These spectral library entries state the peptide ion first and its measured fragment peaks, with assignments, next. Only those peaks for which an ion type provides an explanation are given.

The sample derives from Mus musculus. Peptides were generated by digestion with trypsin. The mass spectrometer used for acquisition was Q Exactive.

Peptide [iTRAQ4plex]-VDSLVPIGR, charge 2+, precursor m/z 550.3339
145.1080(489) intact tag
158.0920(92) y1-NH3
175.1190(376) y1
215.1140(69) y2-NH3
216.1820(154) a1
232.1400(101) y2
244.1770(132) b1
268.1660(63) internal-PIG
359.2050(282) b2
418.2420(64) a3
425.2500(377) y4-NH3
428.2260(162) b3-H2O
442.2770(706) y4
446.2360(256) b3
531.3260(152) a4
541.3090(345) b4-H2O
541.3460(246) y5
559.3210(352) b4
654.4300(168) y6
658.3900(326) b5
741.4620(962) y7
839.4640(56) y8-NH3
856.4890(999) y8
P(correct): 0.99